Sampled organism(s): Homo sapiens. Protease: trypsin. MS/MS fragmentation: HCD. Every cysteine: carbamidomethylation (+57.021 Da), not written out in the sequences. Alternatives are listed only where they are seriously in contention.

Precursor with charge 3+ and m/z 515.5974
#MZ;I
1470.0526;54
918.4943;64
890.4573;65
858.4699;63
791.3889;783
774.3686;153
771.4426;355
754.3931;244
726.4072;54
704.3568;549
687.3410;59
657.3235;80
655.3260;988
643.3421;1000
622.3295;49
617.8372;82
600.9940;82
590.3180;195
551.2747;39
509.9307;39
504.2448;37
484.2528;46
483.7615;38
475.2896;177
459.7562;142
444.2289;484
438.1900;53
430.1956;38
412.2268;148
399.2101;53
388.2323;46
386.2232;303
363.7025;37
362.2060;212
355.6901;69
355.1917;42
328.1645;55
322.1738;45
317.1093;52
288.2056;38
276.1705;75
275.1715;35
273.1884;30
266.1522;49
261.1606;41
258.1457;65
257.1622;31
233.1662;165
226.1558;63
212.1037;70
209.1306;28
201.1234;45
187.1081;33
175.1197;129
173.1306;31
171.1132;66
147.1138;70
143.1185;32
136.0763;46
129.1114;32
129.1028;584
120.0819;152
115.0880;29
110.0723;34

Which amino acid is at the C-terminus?
Lysine, symbol K.

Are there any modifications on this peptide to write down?
None to report.

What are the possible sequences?
KPSMPNVSNDLSQK (very high, 99%)

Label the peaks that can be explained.
- y1-H2O, 129.1028
- y1, 147.1138
- int. LS-CO, 173.1306
- int. VS, 187.1081
- int. LS, 201.1234
- b2-NH3, 209.1306
- int. PN, 212.1037
- b2, 226.1558
- y2-H2O, 257.1622
- y2-NH3, 258.1457
- y2, 275.1715
- int. SND, 317.1093
- b6(2+), 328.1645
- y3, 362.2060
- int. SNDL, 430.1956
- b4, 444.2289
- y4, 475.2896
- precursor-NH3(3+), 509.9307
- y10(2+), 551.2747
- y5, 590.3180
- b6, 655.3260
- y6-NH3, 687.3410
- y6, 704.3568
- b7, 754.3931
- y7-NH3, 774.3686
- y7, 791.3889
- y8, 890.4573

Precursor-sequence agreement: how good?
By calculation the m/z is 515.5961, which means an error of +2.5 ppm.

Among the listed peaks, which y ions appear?
y1, y2, y3, y4, y5, y6, y7, y8 and y10.

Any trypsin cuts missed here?
Zero missed sites.